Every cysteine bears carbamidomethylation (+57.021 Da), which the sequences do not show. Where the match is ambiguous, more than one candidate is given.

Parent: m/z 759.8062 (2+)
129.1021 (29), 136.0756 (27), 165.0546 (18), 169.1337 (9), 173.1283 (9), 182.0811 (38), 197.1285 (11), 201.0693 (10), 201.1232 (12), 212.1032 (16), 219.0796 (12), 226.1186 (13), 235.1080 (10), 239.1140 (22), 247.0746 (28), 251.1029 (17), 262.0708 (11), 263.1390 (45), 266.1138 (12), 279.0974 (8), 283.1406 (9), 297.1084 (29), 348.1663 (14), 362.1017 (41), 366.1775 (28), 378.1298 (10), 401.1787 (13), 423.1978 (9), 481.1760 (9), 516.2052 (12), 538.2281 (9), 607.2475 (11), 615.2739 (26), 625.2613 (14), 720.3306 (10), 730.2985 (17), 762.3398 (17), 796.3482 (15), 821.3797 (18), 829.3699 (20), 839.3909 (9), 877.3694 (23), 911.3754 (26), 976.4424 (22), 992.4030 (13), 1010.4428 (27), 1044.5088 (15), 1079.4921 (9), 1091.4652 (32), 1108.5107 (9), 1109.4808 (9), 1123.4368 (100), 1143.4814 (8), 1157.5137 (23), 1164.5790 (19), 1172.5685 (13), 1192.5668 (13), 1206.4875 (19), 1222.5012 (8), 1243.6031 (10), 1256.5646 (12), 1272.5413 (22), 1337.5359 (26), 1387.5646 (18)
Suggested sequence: MDDFVDREDVDY (prob. 0.99)
Monoisotopic mass: 1517.5980 Da | Mass error: -0.1 ppm | Bond coverage: 9 of 11 | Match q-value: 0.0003 | Organism: Caenorhabditis elegans | Order taken from the database: R7-D9
Explained peaks:
- b9, 1123.4368
- b3, 362.1017
- y1, 182.0811
- y2, 297.1084
- b2, 247.0746
- y8, 1010.4428
- imm(Y), 136.0756
- y7, 911.3754
- b11, 1337.5359
- y9, 1157.5137
- y10, 1272.5413
- y11, 1387.5646
- y6, 796.3482
- int. DRE, 401.1787
- int. DRED, 516.2052
- a2, 219.0796
- int. DDF, 378.1298
- y2-H2O, 279.0974
- b10, 1222.5012

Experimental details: Taxon: Caenorhabditis elegans. Experimental condition: strain: syp-4::ha(ie29); gfp::cosa-1(meIs8); genotype: HA-tagged SYP-4, GFP-tagged COSA-1; material: meiotic nuclei from germline; time: young adult (48 hours after L1); medium: peptone-enriched nematode growth medium with E. coli OP50; treatment: bait: anti-HA antibody (SYP-4::HA); extract: anti-HA immunoprecipitation, in-gel digestion. Peptides were generated by digestion with chymotrypsin.